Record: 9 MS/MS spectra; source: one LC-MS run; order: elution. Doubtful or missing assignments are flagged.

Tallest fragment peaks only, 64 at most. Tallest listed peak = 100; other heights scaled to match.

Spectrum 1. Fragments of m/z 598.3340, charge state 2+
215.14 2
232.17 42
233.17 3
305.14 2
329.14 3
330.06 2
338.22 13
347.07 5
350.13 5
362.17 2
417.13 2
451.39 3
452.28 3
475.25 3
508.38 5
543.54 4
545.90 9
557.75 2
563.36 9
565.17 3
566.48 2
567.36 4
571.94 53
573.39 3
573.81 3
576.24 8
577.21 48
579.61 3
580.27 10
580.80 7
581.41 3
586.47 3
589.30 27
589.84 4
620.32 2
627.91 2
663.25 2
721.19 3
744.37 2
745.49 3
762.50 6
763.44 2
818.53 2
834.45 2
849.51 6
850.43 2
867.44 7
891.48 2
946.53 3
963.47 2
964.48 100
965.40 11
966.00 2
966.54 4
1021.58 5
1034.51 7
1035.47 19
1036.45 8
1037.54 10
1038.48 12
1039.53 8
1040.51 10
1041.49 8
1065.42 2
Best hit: [TMTpro]-GLTSVSN[Deamidated]GR
Assignment confidence: 99%
Error: +0.5 ppm
Fragment assignments: y2 232.17 | y3 347.07 | b1 362.17 | b2 475.25 | b3 576.24 | b5 762.50 | b6 849.51 | b7 964.48 | b8 1021.58 | y2-NH3 215.14 | y3-H2O 329.14 | b7-H2O 946.53 | precursor-H2O++ 589.30 | b5 M+1 763.44 | b6 M+1 850.43 | b7 M+1 965.40

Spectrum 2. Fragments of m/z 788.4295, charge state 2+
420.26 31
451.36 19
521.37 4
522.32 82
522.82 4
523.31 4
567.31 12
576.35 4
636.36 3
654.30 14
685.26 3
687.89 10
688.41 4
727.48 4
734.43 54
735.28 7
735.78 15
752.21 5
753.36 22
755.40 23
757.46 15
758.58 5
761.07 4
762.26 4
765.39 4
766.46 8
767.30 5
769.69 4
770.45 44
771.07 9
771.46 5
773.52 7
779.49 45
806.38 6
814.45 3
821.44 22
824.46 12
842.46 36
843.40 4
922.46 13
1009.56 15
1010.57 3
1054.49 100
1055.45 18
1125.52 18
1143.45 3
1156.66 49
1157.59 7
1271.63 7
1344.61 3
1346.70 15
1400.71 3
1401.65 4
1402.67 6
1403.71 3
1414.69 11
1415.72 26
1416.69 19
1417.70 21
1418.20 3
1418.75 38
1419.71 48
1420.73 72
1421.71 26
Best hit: [TMTpro]-N[Deamidated]FSTSPDAK[TMTpro]
Assignment confidence: 99%
Error: +0.5 ppm
Fragment assignments: y1 451.36 | y2 522.32 | y4 734.43 | y5 821.44 | y7 1009.56 | y8 1156.66 | b1 420.26 | b2 567.31 | b3 654.30 | b4 755.40 | b5 842.46 | b7 1054.49 | b8 1125.52 | b3-H2O 636.36 | b5-H2O 824.46 | a4 727.48 | a5 814.45 | y6 or b6-NH3 922.46 | precursor-H2O++ 779.49 | y4 M+1 735.28 | b5 M+1 843.40 | y7 M+1 1010.57 | b7 M+1 1055.45 | y8 M+1 1157.59

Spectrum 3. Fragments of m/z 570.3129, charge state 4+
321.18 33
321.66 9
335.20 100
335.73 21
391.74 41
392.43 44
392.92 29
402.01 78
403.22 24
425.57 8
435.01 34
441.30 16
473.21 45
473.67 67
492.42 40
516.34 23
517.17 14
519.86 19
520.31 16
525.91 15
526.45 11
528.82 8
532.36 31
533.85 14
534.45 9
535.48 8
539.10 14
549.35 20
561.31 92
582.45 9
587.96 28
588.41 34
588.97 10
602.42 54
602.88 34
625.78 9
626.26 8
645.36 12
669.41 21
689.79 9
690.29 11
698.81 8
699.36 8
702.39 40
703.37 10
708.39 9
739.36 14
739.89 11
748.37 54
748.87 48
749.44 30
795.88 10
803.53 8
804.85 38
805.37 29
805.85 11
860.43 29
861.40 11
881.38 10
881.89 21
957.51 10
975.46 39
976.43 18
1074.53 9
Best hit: [TMTpro]-LGGHIVQGHVDGTGEIVER selected as M+1
Assignment confidence: 99%
Fragment assignments: y3 403.22 | y4 516.34 | y5 645.36 | y6 702.39 | y7 803.53 | y8 860.43 | y9 975.46 | y10 1074.53 | y13++ 698.81 | y14++ 748.37 | y15++ 804.85 | b3 532.36 | b4 669.41 | b4++ 335.20 | b5++ 391.74 | b6++ 441.30 | b8++ 533.85 | b9++ 602.42 | b10+++ 435.01 | b11+++ 473.21 | b12+++ 492.42 | y10-H2O++ 528.82 | y12-H2O++ or b16+++ 625.78 | y6 M+1 703.37 | y8 M+1 861.40 | y9 M+1 976.43

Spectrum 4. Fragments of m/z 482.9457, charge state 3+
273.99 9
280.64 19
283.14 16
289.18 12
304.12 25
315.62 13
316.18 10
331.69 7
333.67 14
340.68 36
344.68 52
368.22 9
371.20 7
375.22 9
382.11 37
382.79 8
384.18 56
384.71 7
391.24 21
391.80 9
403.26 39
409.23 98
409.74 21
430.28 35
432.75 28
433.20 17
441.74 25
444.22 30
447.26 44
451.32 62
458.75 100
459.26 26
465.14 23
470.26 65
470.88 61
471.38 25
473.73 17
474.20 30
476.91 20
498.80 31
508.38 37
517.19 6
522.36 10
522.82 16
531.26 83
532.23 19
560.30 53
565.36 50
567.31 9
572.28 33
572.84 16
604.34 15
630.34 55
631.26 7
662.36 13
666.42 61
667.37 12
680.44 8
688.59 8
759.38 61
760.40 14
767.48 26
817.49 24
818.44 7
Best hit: [TMTpro]-AALQEVQVER
Assignment confidence: 99%
Error: -0.7 ppm
Fragment assignments: y2 304.12 | y3 403.26 | y4 531.26 | y5 630.34 | y5++ 315.62 | y6 759.38 | y7++ 444.22 | b2 447.26 | b3 560.30 | b5 817.49 | b5++ 409.23 | b6++ 458.75 | b7++ 522.82 | b8++ 572.28 | y6-H2O++ 371.20 | y4 M+1 532.23 | y5 M+1 631.26 | y6 M+1 760.40 | b5 M+1 818.44

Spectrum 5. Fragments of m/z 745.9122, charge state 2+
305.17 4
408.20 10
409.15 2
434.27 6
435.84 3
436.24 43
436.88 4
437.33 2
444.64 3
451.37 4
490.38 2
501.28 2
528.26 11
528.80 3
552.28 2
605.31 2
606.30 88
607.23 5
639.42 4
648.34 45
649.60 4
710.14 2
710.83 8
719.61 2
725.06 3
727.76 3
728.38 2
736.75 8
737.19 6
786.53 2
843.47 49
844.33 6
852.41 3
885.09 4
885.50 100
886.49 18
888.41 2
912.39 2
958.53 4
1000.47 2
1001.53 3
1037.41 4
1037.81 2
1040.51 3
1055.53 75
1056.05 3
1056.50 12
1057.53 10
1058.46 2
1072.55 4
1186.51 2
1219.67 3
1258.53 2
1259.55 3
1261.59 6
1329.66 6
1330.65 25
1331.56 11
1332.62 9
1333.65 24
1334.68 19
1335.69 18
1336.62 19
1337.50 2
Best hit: [TMTpro]-MPN[Deamidated]GFSTK[TMTpro]
Assignment confidence: 99%
Error: +0.2 ppm
Fragment assignments: y1 451.37 | y2 552.28 | y3 639.42 | y4 786.53 | y5 843.47 | y6 958.53 | y7 1055.53 | y7++ 528.26 | b1 436.24 | b3 648.34 | b5 852.41 | b7 1040.51 | y1-NH3 434.27 | y7-H2O 1037.41 | a1 408.20 | precursor-H2O++ 736.75 | y5 M+1 844.33

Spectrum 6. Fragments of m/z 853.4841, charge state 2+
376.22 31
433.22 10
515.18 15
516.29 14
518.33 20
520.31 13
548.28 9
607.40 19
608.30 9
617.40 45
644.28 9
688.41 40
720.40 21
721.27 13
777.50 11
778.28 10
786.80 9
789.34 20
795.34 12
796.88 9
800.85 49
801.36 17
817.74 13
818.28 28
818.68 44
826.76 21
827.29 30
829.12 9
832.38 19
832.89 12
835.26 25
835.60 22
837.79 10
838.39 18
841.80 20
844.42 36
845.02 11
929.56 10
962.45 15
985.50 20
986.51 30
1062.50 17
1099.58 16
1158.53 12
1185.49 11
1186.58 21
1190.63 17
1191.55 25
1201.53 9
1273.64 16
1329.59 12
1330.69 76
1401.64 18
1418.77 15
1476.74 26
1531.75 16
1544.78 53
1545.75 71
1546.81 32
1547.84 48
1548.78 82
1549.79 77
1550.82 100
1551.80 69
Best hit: [TMTpro]-AGSSLGGQ[Deamidated]VEQVLR
Assignment confidence: 70%
Also possible: [TMTpro]-AGSSLGGQVEQ[Deamidated]VLR 20%
Fragment assignments for the leading candidate: y4 515.18 | y5 644.28 | y8 929.56 | y9 986.51 | y10 1099.58 | y11 1186.58 | y12 1273.64 | y13 1330.69 | b1 376.22 | b2 433.22 | b3 520.31 | b4 607.40 | b5 720.40 | b6 777.50 | b9 1062.50 | b10 1191.55 | b12 1418.77 | b13 1531.75 | b12-NH3 1401.64 | precursor-H2O++ 844.42 | b4 M+1 608.30

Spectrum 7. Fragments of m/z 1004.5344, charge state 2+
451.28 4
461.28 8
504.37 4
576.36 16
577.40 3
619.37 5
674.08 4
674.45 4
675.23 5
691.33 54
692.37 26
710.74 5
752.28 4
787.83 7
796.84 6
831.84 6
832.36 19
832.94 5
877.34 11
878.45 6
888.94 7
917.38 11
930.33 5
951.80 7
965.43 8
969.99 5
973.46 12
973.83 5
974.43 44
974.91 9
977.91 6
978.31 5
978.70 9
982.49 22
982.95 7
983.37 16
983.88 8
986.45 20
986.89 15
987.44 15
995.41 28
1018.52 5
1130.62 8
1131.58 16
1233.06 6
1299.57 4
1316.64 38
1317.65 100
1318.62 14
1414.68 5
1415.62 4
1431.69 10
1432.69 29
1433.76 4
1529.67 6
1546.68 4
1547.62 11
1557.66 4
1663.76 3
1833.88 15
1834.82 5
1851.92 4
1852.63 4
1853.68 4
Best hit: [TMTpro]-RDDGELWTAATAALGR selected as M+1
Assignment confidence: 99%
Fragment assignments: y11 1130.62 | y13 1316.64 | y14 1431.69 | y15 1546.68 | b1 461.28 | b2 576.36 | b3 691.33 | b5 877.34 | b13++ 832.36 | y13-NH3 1299.57 | y14-NH3 1414.68 | y15-NH3 1529.67 | b3-NH3 674.45 | b6-NH3 973.46 | b2 M+1 577.40 | b3 M+1 692.37 | b5 M+1 878.45 | y14-NH3 M+1 1415.62

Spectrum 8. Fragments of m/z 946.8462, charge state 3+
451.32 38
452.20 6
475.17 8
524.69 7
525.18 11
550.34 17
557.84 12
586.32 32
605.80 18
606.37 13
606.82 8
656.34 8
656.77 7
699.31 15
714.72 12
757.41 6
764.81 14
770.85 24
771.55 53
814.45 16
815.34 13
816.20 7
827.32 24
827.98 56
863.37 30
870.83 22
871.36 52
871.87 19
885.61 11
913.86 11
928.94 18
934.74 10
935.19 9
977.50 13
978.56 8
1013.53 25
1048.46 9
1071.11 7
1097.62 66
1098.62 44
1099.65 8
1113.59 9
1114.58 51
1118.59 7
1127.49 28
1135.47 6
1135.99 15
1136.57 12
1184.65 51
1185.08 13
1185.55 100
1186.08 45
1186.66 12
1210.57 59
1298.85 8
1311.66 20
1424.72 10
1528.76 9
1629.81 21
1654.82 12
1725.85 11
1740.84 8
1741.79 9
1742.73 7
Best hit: [TMTpro]-GGEC[Carbamidomethyl]AVVAYTDLLSPFTTTVK[TMTpro] selected as M+1
Assignment confidence: 90%
Fragment assignments: y1 451.32 | y2 550.34 | y7 1097.62 | y8 1184.65 | y12++ 814.45 | y19++ 1210.57 | b7 977.50 | b8 1048.46 | b8++ 524.69 | b9++ 606.37 | b10++ 656.77 | b11++ 714.72 | b12++ 770.85 | b13++ 827.32 | b14 1740.84 | b14++ 871.36 | b19-H2O++ 1135.47 | b20-H2O++ 1185.08 | y1 M+1 452.20 | b7 M+1 978.56 | y7 M+1 1098.62 | b14 M+1 1741.79

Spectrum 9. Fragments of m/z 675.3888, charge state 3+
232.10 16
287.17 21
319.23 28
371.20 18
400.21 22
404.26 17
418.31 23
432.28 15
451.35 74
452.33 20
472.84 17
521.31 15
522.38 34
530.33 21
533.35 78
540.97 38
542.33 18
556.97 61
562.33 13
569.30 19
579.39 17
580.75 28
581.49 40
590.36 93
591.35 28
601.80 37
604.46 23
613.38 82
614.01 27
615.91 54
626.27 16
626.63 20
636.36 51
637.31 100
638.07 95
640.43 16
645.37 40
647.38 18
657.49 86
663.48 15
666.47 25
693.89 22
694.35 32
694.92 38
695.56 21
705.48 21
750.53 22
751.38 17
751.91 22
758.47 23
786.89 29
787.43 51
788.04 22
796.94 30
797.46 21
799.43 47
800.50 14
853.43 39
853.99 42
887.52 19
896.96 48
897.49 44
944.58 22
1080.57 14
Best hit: [TMTpro]-VGALIEGPALYGFLSGR
Assignment confidence: 90%
Error: +0.9 ppm
Fragment assignments: y2 232.10 | y3 319.23 | y4 432.28 | y5 579.39 | y6 636.36 | y7 799.43 | y7++ 400.21 | y10 1080.57 | y10++ 540.97 | y11++ 569.30 | b1 404.26 | b4 645.37 | b5 758.47 | b6 887.52 | b7 944.58 | b8++ 521.31 | b9++ 556.97 | b10++ 613.38 | b11++ 694.92 | b13++ 796.94 | b14++ 853.99 | b15++ 896.96 | y5-NH3 562.33 | b10-H2O++ 604.46 | y7 M+1 800.50

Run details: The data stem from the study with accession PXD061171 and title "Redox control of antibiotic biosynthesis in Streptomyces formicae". The sample analysed here came from Streptomyces formicae. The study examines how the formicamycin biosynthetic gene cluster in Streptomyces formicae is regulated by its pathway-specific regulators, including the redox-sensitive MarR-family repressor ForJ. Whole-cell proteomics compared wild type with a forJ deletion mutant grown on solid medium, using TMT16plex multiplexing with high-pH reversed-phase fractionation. Sample details: material: whole-cell biomass; medium: SFM agar; time: 5 days growth. Digest: trypsin. Instrument used: Orbitrap Eclipse. Fragmentation used: CID. The fragment scans are low resolution (about ±0.5 m/z).